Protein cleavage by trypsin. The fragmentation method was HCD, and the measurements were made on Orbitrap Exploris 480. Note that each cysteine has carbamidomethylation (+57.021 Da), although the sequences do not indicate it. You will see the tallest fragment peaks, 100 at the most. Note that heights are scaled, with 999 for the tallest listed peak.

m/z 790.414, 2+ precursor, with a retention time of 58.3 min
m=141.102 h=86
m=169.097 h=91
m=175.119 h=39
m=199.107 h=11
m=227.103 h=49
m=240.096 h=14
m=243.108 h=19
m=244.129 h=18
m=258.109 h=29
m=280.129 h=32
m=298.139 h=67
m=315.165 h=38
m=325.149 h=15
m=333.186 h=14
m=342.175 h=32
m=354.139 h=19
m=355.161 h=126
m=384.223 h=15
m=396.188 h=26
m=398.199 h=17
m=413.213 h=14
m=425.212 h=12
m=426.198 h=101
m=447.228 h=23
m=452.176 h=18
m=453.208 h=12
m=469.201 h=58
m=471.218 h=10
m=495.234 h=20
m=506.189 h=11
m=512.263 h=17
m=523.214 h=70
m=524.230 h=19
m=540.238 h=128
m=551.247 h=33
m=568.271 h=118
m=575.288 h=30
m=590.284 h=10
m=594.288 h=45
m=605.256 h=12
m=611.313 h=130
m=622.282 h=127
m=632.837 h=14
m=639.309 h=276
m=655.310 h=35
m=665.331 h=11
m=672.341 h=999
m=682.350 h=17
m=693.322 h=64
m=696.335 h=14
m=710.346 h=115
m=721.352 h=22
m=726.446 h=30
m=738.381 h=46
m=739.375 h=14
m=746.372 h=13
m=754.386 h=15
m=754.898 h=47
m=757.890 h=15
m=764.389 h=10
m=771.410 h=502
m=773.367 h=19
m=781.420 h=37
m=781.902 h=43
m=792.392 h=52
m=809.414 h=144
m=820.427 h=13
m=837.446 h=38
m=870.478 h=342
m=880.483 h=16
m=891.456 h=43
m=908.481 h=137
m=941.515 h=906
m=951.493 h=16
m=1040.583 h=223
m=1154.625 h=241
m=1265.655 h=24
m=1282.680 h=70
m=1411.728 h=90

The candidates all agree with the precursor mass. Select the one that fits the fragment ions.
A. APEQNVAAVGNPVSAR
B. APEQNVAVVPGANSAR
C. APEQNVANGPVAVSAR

APEQNVAVVPGANSAR, listed as B. Matched fragment ions of the b and y series: 15 for A, 21 for B and 15 for C.

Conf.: 0.99
Assignments: a2 141.102, b2 169.097, y1 175.119, internal-PE-CO 199.107, internal-PE 227.103, internal-EQ-H2O 240.096, internal-QN 243.108, internal-EQ 258.109, b3-H2O 280.129, b3 298.139, y3 333.186, internal-QNV 342.175, internal-PEQ 355.161, internal-NVAV 384.223, a4 398.199, internal-QNVA 413.213, b4 426.198, y4 447.228, internal-PEQN 469.201, internal-EQNV 471.218, b5-NH3 523.214, b5 540.238, internal-PEQNV 568.271, y6 575.288, a6 611.313, b6-NH3 622.282, y13-H2O++ 632.837, b6 639.309, y7-NH3 655.310, y7 672.341, a7 682.350, b7-NH3 693.322, b7 710.346, y8-NH3 754.386, y15++ 754.898, y8 771.410, a8 781.420, parent-NH3++ 781.902, b8-NH3 792.392, b8 809.414, y9 870.478, a9 880.483, b9-NH3 891.456, b9 908.481, y10 941.515, y11 1040.583, y12 1154.625, y13-NH3 1265.655, y13 1282.680, y14 1411.728